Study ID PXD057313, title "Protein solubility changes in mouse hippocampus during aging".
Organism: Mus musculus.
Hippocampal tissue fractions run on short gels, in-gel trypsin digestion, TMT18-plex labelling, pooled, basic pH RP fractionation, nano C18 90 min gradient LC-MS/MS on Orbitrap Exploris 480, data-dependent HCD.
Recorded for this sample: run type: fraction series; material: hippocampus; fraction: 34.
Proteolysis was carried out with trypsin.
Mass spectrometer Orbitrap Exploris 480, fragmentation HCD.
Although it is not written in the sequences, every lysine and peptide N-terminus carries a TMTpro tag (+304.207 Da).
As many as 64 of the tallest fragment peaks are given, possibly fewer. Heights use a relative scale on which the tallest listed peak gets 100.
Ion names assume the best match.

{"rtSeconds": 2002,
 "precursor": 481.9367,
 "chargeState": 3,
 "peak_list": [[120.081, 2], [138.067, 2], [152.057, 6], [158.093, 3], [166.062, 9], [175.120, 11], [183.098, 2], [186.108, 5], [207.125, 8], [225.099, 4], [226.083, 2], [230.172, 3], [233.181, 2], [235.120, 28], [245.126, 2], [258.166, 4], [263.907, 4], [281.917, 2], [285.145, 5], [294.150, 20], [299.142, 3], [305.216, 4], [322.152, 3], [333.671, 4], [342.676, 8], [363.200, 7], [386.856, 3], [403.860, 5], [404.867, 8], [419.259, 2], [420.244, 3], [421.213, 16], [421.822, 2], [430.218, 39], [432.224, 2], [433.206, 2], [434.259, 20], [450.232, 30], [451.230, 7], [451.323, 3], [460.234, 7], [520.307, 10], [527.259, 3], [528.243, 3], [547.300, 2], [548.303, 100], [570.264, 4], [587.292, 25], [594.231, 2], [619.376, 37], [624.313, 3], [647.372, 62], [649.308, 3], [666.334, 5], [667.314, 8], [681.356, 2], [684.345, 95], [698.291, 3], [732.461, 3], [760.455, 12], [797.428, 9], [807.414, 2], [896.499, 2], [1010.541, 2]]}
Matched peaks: b(2) (548.30); y(6) (684.35); b(3) (647.37); a(3) (619.38); y(4) (450.23); internal PH (235.12); y(5) (587.29); y(5)++ (294.15); b(1) (434.26); b(4) (760.46); y(1) (175.12); a(2) (520.31); y(7) (797.43); y(6)-NH3 (667.31); internal PH-CO (207.13); y(6)++ (342.68); y(3) (363.20); y(6)-H2O (666.33); y(5)-H2O++ (285.15); y(5)-NH3 (570.26); intact tag (305.22); internal HS (225.10); y(6)-H2O++ (333.67); a(4) (732.46); internal PHS (322.15); y(1)-NH3 (158.09); y(4)-H2O (432.22); y(9) (1010.54); y(4)-NH3 (433.21); y(8) (896.50); y(2)-NH3 (245.13)
Sequence: ENVLPHSTSR (very strong)
Modified residues: only the fixed ones; Formula: C55[13C]7H103N17[15N]2O20; Precursor mass error: +5.6 ppm; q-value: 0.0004; From protein: E3 ubiquitin-protein ligase HECW2 (Hecw2, Q6I6G8); Protein positions: 907-916; Measured neutral mass: 1442.788 Da; Order not fixed by the main ion series: T8-S9